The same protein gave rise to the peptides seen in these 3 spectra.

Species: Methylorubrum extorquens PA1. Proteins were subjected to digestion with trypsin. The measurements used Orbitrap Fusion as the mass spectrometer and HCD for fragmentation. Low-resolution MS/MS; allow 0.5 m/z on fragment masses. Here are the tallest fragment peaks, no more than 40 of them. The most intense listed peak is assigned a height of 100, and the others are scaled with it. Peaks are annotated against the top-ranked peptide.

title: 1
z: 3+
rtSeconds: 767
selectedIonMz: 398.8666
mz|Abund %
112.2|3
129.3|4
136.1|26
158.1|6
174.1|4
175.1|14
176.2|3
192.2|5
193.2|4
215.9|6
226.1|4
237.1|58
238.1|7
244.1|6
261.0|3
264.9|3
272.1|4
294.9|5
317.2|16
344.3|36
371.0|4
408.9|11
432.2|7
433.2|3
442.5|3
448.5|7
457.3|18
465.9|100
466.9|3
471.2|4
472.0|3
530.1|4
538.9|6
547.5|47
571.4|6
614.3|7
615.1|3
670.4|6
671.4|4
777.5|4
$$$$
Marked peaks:
175.1  y1+
317.2  y3+
432.2  y4+
344.3  y6++
408.9  y7++
465.9  y8++
547.5  y9++
158.1  y1-NH3+
237.1  a2+
136.1  Imm-Y
Call: TYNEVRDAAR
P(correct): 99%

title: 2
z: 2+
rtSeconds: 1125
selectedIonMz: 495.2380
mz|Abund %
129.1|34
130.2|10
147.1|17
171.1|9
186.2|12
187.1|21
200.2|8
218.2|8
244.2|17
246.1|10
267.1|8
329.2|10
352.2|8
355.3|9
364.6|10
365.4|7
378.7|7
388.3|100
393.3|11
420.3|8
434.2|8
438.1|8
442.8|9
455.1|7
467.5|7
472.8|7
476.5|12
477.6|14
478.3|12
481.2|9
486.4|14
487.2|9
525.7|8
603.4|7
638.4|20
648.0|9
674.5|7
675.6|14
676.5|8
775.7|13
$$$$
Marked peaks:
147.1  y1+
218.2  y2+
638.4  y5+
775.7  y6+
388.3  y6++
438.1  y7++
352.2  b3+
481.2  b4+
129.1  y1-H2O+
200.2  y2-H2O+
329.2  y3-NH3+
187.1  a2+
486.4  precursor-H2O++
Call: DVHEYQAK
P(correct): 99%

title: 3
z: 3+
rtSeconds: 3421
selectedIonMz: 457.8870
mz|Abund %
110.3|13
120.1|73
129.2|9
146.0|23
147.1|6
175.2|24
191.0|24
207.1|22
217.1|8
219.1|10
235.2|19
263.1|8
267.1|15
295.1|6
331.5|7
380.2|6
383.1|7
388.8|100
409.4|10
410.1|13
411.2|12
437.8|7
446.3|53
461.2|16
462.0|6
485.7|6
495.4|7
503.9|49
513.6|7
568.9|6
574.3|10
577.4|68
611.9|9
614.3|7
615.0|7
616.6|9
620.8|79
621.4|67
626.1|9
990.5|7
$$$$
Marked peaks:
175.2  y1+
388.8  y6++
446.3  y7++
503.9  y8++
577.4  y9++
620.8  y10++
219.1  b2+
110.3  b2++
461.2  y3-NH3+
574.3  y4-NH3+
611.9  y10-H2O++
191.0  a2+
120.1  Imm-F
462.0  y3-NH3+ iso1
Call: MSFDDNALFRR
P(correct): 99%

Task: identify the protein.
Succinate--CoA ligase [ADP-forming] subunit beta (mtkA, A0A1S1P402).

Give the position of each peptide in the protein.
DVHEYQAK (2-9), TYNEVRDAAR (65-74), MSFDDNALFRR (216-226).

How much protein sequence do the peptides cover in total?
That is 29 of 390 residues, so 7%.